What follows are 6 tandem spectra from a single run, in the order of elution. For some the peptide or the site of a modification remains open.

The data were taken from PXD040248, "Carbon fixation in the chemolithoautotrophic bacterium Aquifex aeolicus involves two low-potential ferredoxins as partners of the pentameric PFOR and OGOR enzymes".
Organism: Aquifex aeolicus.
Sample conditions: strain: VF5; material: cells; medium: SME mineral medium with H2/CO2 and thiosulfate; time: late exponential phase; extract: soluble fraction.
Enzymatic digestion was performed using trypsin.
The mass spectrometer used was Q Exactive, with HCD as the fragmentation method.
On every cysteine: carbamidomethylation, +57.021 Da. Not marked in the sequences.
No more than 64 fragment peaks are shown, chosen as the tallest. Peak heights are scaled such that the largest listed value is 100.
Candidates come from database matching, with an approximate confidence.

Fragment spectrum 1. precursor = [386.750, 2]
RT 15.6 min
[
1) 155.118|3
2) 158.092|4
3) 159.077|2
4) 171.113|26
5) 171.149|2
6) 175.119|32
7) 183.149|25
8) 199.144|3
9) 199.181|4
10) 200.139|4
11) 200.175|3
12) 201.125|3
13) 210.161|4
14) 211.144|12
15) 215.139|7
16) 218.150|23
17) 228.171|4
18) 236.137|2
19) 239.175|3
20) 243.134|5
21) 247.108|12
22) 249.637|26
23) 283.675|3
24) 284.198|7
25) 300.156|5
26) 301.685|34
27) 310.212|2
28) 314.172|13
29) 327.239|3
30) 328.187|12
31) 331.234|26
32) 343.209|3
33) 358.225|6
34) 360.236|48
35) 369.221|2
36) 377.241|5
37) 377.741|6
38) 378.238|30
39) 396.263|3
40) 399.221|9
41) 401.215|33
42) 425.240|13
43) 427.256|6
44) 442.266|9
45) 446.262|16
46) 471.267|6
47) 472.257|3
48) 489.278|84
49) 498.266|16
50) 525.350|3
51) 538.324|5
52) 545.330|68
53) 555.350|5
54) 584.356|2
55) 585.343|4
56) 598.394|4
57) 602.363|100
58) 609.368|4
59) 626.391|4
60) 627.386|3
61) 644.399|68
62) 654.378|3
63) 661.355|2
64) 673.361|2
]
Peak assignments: y(2) +AK = 218.150, y(3) +L = 331.234, y(4) +D = 446.262, y(5) +V = 545.330, y(6) +V = 644.399, b(2) +KV = 228.171, b(3) +V = 327.239, b(4) +D = 442.266, b(5) +L = 555.350, b(6) +A = 626.391, y(2)-H2O = 200.139, y(2)-NH3 = 201.125, b(2)-H2O = 210.161, b(2)-NH3 = 211.144, b(3)-NH3 = 310.212, b(4)-NH3 = 425.240, b(5)-NH3 = 538.324, a(2) = 200.175, a(6) = 598.394, p-H2O 2+ = 377.741, p-NH3 2+ = 378.238, internal DLA = 300.156, internal VVD = 314.172, internal VDL = 328.187, internal VDLA = 399.221, internal VVDL = 427.256
Call: KVVDLAK
Confidence: confident, 99%
Alternatives: none
PTMs: none; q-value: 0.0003; Organism: Aquifex aeolicus

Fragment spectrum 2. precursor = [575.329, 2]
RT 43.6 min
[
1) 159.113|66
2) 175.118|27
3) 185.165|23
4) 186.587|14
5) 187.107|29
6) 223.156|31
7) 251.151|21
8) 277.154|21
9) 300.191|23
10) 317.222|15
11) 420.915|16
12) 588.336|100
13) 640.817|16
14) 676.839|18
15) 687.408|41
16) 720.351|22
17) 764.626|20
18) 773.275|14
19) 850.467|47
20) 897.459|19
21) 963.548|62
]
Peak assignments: y(5) = 588.336, y(6) +V = 687.408, y(7) +Y = 850.467, y(8) +I = 963.548, b(2) +SV = 187.107, b(3) +I = 300.191, a(2) = 159.113, internal IY = 277.154
Call: SVIYVPSEKK
Confidence: fairly confident, 90%
Alternatives: none
PTMs: none; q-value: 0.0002; Organism: Aquifex aeolicus

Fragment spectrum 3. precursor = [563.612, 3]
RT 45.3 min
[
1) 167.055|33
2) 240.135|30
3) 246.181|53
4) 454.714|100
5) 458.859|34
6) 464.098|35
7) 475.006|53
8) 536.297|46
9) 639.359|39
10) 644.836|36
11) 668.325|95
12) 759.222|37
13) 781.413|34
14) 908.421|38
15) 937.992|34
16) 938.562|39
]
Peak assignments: y(6) = 668.325, y(7) +I = 781.413, b(4) = 536.297, b(7) +ENE = 908.421, b(7) 2+ = 454.714
Call: LREHENEIFGSTEK
Confidence: tentative, 60%
Alternatives: none

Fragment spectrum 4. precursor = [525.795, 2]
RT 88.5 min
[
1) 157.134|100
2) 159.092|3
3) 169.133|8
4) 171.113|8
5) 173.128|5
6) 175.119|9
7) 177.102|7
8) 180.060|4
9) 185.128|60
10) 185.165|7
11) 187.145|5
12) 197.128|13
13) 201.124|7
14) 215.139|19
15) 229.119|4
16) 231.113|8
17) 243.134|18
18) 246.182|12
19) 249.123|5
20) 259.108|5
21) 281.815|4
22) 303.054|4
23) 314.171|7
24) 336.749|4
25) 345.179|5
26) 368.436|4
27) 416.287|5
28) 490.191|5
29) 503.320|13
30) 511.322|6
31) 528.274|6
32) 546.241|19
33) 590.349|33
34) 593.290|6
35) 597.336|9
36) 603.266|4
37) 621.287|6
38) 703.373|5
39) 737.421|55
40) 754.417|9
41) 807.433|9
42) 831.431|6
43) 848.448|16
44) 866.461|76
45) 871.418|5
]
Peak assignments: y(2) +VK = 246.182, y(4) +GL = 416.287, y(5) +S = 503.320, y(6) +S = 590.349, y(7) +F = 737.421, y(8) +E = 866.461, b(2) +AL = 185.128, b(3) +E = 314.171, y(8)-H2O = 848.448, a(2) = 157.134, internal GL = 171.113, internal LE-CO = 215.139, internal LE = 243.134, internal SSGL = 345.179
Call: ALEFSSGLVK
Confidence: confident, 99%
Alternatives: none
PTMs: none; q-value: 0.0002; Organism: Aquifex aeolicus

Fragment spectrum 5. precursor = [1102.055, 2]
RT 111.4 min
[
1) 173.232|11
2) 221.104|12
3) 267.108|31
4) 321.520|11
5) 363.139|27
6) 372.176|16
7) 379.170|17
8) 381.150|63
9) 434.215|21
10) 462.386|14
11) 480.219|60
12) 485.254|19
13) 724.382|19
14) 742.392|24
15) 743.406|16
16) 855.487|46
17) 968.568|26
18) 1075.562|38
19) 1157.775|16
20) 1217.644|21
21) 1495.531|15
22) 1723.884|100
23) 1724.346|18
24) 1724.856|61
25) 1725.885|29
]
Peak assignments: y(10) = 1075.562, y(12) +AA = 1217.644, y(16) = 1723.884, b(2) +EH = 267.108, b(3) +N = 381.150, b(4) +V = 480.219, b(3)-H2O = 363.139
Call: EHNVPFYVAAPTSTIDSNIK
Confidence: fairly confident, 90%
Alternatives: none
PTMs: none; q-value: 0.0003; Organism: Aquifex aeolicus

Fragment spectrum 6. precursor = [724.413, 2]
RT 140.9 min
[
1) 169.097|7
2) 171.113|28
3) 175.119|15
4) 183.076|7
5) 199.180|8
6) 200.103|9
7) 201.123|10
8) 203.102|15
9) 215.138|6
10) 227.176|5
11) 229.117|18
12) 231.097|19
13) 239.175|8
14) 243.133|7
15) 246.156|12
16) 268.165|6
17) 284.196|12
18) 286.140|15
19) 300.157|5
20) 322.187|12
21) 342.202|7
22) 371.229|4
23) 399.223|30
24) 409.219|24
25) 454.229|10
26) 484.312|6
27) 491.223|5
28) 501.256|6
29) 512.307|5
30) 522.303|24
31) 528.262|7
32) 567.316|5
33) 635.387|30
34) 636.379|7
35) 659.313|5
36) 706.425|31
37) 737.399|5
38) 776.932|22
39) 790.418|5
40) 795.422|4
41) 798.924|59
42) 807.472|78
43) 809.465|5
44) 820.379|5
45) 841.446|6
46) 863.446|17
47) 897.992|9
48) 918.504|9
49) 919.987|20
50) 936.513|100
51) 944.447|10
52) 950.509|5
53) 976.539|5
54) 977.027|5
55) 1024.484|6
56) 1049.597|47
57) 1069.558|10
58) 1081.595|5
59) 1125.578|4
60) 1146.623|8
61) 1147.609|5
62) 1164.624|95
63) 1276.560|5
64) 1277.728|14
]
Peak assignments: y(1) +R = 175.119, y(2) +A = 246.156, y(3) +Y = 409.219, y(4) +L = 522.303, y(5) +L = 635.387, y(6) +A = 706.425, y(7) +T = 807.472, y(8) +E = 936.513, y(9) +L = 1049.597, y(10) +D = 1164.624, b(2) +GL = 171.113, b(3) +I = 284.196, b(4) +D = 399.223, b(5) +L = 512.307, y(8)-H2O = 918.504, y(10)-H2O = 1146.623, b(8)-H2O = 795.422, a(4) = 371.229, a(5) = 484.312, internal LI-CO = 199.180, internal ID-CO = 201.123, internal ET-CO = 203.102, internal LE-CO = 215.138, internal LI = 227.176, internal ID = 229.117, internal ET = 231.097, internal LE = 243.133, internal LID = 342.202
Call: GLIDLETALLYAR
Confidence: confident, 99%
Alternatives: none
PTMs: none; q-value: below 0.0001; Organism: Aquifex aeolicus